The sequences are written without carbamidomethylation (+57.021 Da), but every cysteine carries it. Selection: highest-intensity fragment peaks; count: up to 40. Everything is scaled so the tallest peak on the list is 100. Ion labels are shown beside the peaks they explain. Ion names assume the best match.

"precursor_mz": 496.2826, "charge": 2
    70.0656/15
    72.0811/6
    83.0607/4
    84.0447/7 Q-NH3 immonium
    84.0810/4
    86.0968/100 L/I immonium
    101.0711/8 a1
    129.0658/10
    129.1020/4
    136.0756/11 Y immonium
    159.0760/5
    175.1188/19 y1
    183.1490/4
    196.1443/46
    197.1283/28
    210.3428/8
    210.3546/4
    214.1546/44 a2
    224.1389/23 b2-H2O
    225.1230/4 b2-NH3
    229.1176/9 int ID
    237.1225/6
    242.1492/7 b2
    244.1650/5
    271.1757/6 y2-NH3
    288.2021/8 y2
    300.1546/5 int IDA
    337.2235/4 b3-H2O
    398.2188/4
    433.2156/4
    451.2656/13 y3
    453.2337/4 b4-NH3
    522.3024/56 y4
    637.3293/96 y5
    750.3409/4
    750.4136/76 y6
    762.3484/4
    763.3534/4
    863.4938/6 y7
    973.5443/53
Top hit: QIIDAYLR - very strong
Molecular formula: C45H74N12O13; Monoisotopic mass: 990.5498 Da; Backbone bonds with an ion: 7 of 7; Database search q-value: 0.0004; Protein: TPM domain-containing protein (NVIE_017510, A0A060HHE5); Location: 58-65; Protein's organism: Nitrososphaera viennensis; Residues whose order the peaks leave open: none

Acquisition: The sample was taken from Nitrososphaera viennensis EN76. Experimental condition: strain: EN76; material: membrane fraction; medium: freshwater medium with ammonium chloride and pyruvate; setting: continuous bioreactor culture; extract: n-dodecyl-beta-D-maltoside solubilised membrane proteins, gel bands. Protein cleavage by trypsin. Analysis was carried out on Q Exactive HF. Peaks come from MaxQuant's processed lists, in which most multiply charged fragments are given as 1+.